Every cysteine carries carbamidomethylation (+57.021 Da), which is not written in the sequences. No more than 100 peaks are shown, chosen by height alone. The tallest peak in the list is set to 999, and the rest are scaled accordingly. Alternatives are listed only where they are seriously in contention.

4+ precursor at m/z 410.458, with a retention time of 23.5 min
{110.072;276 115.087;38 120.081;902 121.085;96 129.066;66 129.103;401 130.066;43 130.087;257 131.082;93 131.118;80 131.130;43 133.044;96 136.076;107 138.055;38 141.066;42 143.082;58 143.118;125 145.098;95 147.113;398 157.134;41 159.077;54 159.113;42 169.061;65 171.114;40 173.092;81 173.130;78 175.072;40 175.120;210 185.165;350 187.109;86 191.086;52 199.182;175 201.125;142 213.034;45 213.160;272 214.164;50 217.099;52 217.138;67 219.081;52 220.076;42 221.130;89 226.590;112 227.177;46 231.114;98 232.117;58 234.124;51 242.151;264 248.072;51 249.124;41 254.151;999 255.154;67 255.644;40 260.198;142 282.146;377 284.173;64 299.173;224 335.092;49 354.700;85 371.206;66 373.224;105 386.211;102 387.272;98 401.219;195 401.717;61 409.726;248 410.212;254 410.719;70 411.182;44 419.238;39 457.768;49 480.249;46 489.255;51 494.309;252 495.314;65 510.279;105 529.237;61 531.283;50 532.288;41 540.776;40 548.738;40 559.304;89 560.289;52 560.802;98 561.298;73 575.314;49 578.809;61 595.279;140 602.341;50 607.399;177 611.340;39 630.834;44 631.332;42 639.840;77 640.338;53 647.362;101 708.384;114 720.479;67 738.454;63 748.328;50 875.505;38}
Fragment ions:
- 147.113: y1 +K
- 260.198: y2 +L
- 738.454: y6
- 875.505: y7 +H
- 560.802: y10^2+ +GGM
- 639.840: y12^2+ +GT
- 201.125: b2 +LS
- 129.103: y1-18
- 130.087: y1-17
- 630.834: y12-18^2+
- 173.130: a2
- 110.072: imm H
- 133.044: imm C(cam)
- 631.332: y12-18^2+ 13C
- 640.338: y12^2+ 13C
Proposed sequence: LSCGTGGMHHDLLLK
Probability correct: 0.90
Could also be: none found
Formula: C69H115N21O21S2 | Monoisotopic mass: 1637.8018 Da | Explained intensity: 19% | Bond coverage: 7 of 14 | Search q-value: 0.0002 | Residues whose order the peaks leave open: L1-S2, G4-T5, G6-M8, H10-L13

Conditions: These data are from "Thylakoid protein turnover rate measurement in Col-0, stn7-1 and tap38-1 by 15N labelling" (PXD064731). The analysed material came from Arabidopsis thaliana. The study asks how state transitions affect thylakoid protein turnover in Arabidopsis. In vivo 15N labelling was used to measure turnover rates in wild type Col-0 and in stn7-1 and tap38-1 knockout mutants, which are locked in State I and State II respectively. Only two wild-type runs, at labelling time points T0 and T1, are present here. The digesting enzyme was trypsin. These are HCD spectra acquired on Orbitrap Exploris 240.